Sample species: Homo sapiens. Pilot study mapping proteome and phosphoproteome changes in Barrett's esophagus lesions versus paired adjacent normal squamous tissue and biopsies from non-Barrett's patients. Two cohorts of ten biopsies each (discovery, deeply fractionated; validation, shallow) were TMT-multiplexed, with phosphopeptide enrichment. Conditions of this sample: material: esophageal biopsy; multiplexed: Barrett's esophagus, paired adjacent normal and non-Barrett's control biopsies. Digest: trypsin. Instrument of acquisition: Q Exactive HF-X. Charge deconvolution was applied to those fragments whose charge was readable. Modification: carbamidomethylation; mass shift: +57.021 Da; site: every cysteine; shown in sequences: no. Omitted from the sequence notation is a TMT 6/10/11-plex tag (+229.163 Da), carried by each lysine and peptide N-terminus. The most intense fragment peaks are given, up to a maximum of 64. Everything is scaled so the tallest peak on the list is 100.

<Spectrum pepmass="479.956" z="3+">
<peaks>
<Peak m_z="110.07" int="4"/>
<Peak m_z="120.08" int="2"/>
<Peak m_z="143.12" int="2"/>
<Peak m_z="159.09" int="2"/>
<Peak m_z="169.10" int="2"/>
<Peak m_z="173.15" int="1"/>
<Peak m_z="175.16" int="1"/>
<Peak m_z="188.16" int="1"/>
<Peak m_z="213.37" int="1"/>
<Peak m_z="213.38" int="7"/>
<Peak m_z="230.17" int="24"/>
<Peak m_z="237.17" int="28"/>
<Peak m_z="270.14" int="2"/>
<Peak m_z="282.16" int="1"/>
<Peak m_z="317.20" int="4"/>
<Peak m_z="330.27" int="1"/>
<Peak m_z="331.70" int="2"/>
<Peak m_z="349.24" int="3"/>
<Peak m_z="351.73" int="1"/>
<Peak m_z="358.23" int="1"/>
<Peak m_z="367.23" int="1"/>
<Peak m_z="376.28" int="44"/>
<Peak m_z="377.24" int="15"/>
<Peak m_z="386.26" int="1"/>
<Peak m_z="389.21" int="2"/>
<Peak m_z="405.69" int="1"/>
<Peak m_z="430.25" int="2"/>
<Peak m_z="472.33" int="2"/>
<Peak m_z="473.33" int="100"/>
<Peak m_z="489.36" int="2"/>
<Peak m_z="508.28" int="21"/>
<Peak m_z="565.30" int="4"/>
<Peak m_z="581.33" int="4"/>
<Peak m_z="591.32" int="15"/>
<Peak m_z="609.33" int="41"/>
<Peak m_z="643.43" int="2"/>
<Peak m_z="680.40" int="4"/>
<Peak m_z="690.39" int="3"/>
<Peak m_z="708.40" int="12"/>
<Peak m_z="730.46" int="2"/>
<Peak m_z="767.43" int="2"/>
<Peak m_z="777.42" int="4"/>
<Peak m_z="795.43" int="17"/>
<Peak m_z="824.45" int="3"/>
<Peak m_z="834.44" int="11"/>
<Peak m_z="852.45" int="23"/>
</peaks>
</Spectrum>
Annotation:
  376.28 y1
  473.33 y2
  237.17 y2++
  643.43 y4
  730.46 y5
  377.24 b1
  508.28 b2
  609.33 b3
  708.40 b4
  795.43 b5
  852.45 b6
  591.32 b3-H2O
  690.39 b4-H2O
  777.42 b5-H2O
  834.44 b6-H2O
  349.24 a1
  581.33 a3
  680.40 a4
  767.43 a5
  824.45 a6
  120.08 F immonium
  230.17 whole tag
First choice: FMTVSGLPK
Posterior probability: 0.99
Competing matches: -
Intensity explained: 89%
Organism: Homo sapiens
Residues the ladder does not order: none